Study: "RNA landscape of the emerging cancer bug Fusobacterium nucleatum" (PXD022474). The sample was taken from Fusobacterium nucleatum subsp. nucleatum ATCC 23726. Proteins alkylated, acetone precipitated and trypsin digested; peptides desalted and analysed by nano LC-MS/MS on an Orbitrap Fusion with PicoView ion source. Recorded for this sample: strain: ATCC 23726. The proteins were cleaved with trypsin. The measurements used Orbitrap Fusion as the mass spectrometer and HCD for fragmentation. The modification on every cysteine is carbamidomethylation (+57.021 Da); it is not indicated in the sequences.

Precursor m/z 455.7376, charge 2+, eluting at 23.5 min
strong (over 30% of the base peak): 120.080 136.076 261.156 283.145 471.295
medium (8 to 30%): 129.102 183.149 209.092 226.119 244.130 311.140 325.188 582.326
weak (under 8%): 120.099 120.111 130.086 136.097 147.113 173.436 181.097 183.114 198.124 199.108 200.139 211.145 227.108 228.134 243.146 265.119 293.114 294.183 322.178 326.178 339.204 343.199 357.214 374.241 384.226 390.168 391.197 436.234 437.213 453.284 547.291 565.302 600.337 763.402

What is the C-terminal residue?
That is lysine (K).

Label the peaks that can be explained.
147.113 y1 | 261.156 y2 | 374.241 y3 | 471.295 y4 | 600.337 y5 | 763.402 y6 | 311.140 b2 | 129.102 y1-H2O | 130.086 y1-NH3 | 243.146 y2-H2O | 244.130 y2-NH3 | 357.214 y3-NH3 | 453.284 y4-H2O | 582.326 y5-H2O | 283.145 a2 | 183.149 internal PI-CO | 200.139 internal IN-CO | 211.145 internal PI | 228.134 internal IN | 265.119 internal YE-CO | 293.114 internal YE | 325.188 internal PIN | 390.168 internal YEP | 120.080 imm(F) | 136.076 imm(Y)

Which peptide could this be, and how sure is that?
FYEPINK (near certain, 99%)

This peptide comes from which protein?
Glycosyltransferase, group 1 family protein (HMPREF0397_1952, D5RFG7), residues 278 to 284.

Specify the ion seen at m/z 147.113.
m/z 147.113 is due to y1, that is, the last residue (K), charge 1+.

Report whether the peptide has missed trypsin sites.
Count: 0.

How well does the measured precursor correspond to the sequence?
Using the theoretical m/z of 455.7371, one obtains an error of +1.1 ppm.